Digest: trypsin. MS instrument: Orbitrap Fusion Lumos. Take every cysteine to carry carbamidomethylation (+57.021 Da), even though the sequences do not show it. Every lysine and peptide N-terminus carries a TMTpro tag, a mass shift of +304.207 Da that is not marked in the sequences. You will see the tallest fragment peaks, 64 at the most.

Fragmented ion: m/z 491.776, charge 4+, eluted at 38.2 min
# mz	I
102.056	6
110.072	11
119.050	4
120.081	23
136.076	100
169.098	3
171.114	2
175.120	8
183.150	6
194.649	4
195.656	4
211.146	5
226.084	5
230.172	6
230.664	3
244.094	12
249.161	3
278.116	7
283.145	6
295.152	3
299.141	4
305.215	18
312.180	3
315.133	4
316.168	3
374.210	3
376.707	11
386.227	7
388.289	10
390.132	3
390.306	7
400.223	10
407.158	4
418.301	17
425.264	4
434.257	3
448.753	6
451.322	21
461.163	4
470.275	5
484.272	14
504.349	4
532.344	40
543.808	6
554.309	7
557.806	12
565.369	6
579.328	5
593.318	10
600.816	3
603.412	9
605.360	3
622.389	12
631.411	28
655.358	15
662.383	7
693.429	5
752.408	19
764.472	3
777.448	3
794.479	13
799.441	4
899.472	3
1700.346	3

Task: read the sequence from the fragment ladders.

For precursor m/z 491.776 and charge 4+: neutral mass 1963.075 Da.

From a start of water plus a proton (19.018), the y ions read from the C-terminal end:
y1 451.322: +432.304 = K(+304.21)
y2 565.369: +114.047 = N
y3 622.389: +57.020 = G
y4 693.429: +71.040 = A
y5 764.472: +71.043 = A
Spacing between the final y ion and MH+: 1199.61 = an unresolved gap

b series | from N-terminus | start H+ (1.007):
b1 418.301: +417.294 = L/I with the terminal +304.21
b2 532.344: +114.043 = N
b3 631.411: +99.067 = V
b4 794.479: +163.068 = Y

The complement of y 764.472 lies 406.14 from b 794.479: an unresolved gap

Result: LNVY{406.14}AAGNK, incomplete where a mass is shown. L is written for L/I.

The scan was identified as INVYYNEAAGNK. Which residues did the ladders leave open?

The gap of 406.14 is YNE, calculated 406.149.
Calculated mass 1963.066 Da; observed 1963.075 Da.

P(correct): 0.99
Fragment annotation: {"immonium E": 102.06, "immonium Y": 136.08, "internal NE-H2O": 226.08, "internal NE": 244.09, "internal YN": 278.12, "whole tag": 305.22, "internal NEA": 315.13, "a1": 390.31, "internal YNE": 407.16, "b1": 418.30, "y1": 451.32, "a2": 504.35, "b2": 532.34, "y2": 565.37, "a3": 603.41, "y3-NH3": 605.36, "y3": 622.39, "b3": 631.41, "y4": 693.43, "y5": 764.47, "b4-NH3": 777.45, "b4": 794.48}